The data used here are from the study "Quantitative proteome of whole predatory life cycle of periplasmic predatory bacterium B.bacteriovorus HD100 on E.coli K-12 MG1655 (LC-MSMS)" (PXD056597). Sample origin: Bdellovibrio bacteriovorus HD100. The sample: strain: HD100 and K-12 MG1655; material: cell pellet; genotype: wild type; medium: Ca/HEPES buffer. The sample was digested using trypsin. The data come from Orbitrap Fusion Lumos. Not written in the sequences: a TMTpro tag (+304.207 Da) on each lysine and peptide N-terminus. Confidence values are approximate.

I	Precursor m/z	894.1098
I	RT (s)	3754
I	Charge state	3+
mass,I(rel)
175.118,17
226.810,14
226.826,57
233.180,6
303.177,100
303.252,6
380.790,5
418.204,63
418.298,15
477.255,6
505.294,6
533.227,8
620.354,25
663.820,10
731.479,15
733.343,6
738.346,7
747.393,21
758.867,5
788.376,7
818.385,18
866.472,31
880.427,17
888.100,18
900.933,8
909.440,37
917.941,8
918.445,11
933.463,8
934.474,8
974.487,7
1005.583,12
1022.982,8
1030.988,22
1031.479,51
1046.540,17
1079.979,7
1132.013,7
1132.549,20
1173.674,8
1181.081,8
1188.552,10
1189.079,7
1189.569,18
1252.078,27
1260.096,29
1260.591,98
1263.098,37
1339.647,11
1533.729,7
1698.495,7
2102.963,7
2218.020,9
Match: LSDQDREGHYEISLLSDDGAR
Match probability: 0.99
Modifications: only the fixed ones | Formula: C106[13C]7H179N31[15N]2O42 | Calculated mass: 2679.3061 Da | Bonds covered: 12 of 20 | From protein: PA14 domain-containing protein (Bd3184, Q6MIH4) | Position in protein: 157-177 | Protein's organism: Bdellovibrio bacteriovorus | Observed mass: 2679.308 Da | Order taken from the database: S2-D3, Q4-D5, R6-G8, H9-E11, L15-S16, G19-A20
Marked peaks: 175.12 [y1], 303.18 [y3], 418.20 [y4], 533.23 [y5], 733.34 [y7], 933.46 [y9], 1046.54 [y10], 738.35 [y13(2+)], 909.44 [y16(2+)], 1030.99 [y18(2+)], 1132.01 [y20(2+)], 418.30 [b1], 620.35 [b3], 917.94 [b13(2+)], 974.49 [b14(2+)], 1189.57 [b18(2+)], 900.93 [y16-NH3(2+)], 1079.98 [y19-NH3(2+)], 888.10 [precursor-H2O(3+)], 918.45 [b13(2+) iso1], 934.47 [y9 iso1]